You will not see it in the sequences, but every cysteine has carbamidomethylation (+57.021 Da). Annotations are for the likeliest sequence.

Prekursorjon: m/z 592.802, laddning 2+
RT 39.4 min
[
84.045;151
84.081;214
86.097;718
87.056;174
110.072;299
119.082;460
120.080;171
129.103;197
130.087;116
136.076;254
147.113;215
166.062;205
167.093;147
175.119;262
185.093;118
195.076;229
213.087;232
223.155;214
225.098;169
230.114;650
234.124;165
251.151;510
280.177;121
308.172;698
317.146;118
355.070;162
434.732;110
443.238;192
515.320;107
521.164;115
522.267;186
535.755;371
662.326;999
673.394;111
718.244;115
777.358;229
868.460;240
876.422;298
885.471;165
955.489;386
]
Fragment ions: 147.113: y1 +K; 868.460: y7; 434.732: y7++; 955.489: y8 +S; 230.114: b2 +TQ; 317.146: b3 +S; 129.103: y1-H2O; 130.087: y1-NH3; 213.087: b2-NH3; 84.045: imm Q-NH3; 84.081: imm K-NH3; 86.097: imm L/I; 87.056: imm N; 136.076: imm Y
Best candidate: TQSPYNLAYK (tentative)
Precursor neutral mass: 1183.589 Da

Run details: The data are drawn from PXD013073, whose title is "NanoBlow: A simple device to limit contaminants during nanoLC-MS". Species sampled: Mus musculus. Sample details: material: brain tryptic digest; dose: 100 ng peptide injected. Protease: trypsin. The instrument was Q Exactive, and the fragmentation method was HCD.